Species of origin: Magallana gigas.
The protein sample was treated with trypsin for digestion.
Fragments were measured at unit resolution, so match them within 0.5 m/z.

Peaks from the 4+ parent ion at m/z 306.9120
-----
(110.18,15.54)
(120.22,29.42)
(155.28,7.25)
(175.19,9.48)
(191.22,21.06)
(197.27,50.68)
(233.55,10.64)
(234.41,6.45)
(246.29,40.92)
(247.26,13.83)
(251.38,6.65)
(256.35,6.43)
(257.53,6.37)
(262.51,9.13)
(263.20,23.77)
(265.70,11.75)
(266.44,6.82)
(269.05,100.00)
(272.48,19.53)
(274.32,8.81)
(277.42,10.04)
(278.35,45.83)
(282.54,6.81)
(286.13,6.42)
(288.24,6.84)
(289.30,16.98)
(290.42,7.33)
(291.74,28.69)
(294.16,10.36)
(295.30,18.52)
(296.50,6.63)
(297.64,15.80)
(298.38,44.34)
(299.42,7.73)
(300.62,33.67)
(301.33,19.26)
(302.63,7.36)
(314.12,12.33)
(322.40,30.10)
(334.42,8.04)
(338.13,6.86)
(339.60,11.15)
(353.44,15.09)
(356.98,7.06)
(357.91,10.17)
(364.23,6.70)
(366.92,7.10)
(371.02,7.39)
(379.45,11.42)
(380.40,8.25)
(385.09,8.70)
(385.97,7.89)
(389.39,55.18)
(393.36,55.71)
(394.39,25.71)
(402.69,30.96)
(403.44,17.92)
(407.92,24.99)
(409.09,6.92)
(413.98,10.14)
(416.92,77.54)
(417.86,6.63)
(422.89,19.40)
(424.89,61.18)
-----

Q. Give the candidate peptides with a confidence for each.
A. HKDSNLHFAR (99%)

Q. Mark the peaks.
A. 120.22 imm(F), 175.19 y1, 191.22 b3++, 197.27 y3++, 246.29 y2, 278.35 b7+++, 291.74 b5++, 322.40 y5++, 379.45 y6++, 393.36 y3, 416.92 b7++, 422.89 y7++